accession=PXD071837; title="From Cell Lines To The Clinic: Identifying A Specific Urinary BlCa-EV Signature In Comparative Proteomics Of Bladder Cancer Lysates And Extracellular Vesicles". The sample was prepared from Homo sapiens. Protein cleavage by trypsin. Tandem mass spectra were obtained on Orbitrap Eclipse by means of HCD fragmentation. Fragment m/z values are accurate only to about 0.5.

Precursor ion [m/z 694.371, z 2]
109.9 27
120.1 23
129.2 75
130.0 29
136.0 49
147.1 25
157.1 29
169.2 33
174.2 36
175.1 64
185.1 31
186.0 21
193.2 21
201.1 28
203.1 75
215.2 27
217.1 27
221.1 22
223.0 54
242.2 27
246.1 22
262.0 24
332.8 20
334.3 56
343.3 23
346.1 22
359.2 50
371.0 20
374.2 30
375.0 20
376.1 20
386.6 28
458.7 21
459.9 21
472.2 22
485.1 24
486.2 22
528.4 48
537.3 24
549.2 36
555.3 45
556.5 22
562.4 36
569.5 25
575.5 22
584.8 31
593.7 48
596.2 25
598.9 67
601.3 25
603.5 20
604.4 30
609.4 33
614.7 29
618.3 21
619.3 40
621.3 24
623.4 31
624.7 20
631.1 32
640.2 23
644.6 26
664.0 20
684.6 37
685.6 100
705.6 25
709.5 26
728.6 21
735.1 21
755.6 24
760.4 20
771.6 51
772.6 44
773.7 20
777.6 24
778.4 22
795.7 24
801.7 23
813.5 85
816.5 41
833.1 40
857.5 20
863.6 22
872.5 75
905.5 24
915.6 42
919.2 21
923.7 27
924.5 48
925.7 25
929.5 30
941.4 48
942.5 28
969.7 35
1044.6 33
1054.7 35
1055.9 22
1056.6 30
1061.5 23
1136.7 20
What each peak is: 147.1 = y1 +K, 246.1 = y2 +V, 359.2 = y3 +I, 555.3 = y5 +PV, 684.6 = y6 +E, 813.5 = y7 +E, 941.4 = y8 +Q, 1054.7 = y9 +L, 593.7 = y10^2+ +M, 203.1 = b2 +MA, 334.3 = b3 +M, 129.2 = y1-H2O, 537.3 = y5-H2O, 185.1 = b2-H2O, 175.1 = a2, 685.6 = precursor-H2O^2+, 942.5 = y8 iso1, 1055.9 = y9 iso1
Peptide candidates: {"MAMLQEEPVIVK": 0.99}
Modified residues: none; Matched intensity: 27%; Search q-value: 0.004; Protein: Transport and Golgi organization protein 1 homolog (MIA3, Q5JRA6); Organism: Homo sapiens; Observed mass: 1386.727 Da